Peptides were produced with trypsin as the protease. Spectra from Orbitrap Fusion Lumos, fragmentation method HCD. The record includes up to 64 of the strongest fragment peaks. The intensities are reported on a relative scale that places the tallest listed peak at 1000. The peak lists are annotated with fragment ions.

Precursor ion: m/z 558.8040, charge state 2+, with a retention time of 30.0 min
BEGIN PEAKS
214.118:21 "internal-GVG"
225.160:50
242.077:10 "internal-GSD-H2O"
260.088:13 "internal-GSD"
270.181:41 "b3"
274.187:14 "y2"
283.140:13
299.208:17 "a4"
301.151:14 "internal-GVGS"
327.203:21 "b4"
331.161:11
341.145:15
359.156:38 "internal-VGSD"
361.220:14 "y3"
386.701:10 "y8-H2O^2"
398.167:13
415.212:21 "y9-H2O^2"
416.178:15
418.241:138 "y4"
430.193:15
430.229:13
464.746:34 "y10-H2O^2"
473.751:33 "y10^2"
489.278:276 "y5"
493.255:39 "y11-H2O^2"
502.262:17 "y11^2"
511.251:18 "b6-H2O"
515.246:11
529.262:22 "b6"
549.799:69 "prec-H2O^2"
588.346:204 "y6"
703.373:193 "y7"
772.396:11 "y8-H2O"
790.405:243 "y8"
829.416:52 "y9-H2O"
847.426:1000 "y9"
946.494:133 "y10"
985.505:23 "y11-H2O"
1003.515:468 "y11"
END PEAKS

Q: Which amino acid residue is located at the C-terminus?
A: R, that is, arginine.

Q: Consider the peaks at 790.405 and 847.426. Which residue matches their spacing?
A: gap=57.021; residue=glycine (G); residue mass=57.021

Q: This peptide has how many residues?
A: 12 residues long.

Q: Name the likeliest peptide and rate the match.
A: IGVGSDVAGSVR
Estimated confidence: almost certain, 99%